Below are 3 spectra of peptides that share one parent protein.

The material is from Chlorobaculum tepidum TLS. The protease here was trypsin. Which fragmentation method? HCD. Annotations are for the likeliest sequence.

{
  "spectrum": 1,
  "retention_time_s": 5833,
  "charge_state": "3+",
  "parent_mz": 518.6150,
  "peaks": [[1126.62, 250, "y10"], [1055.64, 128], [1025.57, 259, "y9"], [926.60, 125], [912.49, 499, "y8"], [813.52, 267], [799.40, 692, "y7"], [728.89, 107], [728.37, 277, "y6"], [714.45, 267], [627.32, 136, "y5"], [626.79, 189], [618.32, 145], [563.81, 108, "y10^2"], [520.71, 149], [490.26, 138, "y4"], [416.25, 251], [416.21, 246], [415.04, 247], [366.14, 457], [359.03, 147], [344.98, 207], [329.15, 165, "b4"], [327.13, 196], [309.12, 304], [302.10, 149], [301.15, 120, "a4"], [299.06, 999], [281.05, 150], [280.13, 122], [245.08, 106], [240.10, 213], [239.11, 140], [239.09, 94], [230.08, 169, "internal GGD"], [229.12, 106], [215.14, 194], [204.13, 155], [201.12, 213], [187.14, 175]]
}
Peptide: VGGDVTLIATHTVDR
Conf.: 0.99

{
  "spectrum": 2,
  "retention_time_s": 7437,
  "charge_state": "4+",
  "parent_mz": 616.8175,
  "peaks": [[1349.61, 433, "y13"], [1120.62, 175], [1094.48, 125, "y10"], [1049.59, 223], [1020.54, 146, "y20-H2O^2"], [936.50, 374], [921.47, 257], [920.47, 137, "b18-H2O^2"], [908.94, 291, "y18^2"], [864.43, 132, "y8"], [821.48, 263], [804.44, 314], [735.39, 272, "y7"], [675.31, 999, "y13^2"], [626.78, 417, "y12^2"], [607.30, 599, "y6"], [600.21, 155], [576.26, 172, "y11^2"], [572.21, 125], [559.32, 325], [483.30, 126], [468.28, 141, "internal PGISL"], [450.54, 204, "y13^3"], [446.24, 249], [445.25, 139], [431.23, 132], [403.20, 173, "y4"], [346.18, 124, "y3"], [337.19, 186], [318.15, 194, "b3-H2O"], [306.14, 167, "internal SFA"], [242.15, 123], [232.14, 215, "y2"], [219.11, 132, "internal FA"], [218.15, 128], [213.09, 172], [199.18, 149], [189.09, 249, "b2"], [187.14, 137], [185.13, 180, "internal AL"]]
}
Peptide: TSFALKPGISLPTGDDEKGFGNGR
Conf.: 0.99

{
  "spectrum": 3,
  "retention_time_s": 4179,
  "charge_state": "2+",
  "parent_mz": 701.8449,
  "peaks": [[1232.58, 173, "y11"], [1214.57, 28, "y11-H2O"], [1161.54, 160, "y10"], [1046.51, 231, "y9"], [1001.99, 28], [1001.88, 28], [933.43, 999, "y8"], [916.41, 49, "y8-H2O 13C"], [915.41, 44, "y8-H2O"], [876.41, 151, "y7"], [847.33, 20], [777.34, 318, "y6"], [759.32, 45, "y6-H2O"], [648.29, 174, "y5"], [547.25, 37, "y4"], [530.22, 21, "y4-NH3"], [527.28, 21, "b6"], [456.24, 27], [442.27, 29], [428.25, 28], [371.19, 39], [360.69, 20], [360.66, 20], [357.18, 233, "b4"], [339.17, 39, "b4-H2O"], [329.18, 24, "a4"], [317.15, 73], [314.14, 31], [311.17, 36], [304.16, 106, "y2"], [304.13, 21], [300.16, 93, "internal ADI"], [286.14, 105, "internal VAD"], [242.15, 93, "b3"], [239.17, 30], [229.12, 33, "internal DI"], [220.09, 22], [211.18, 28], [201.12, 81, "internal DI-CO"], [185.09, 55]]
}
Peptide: AVADIGVETNEER
Conf.: 0.99

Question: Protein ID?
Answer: Transporter (CT1745, Q8KBP0).

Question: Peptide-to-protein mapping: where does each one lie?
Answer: TSFALKPGISLPTGDDEKGFGNGR (125-148), VGGDVTLIATHTVDR (149-163), AVADIGVETNEER (207-219).

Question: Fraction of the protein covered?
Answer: The peptides include 52 of the 267 residues of the protein (19%).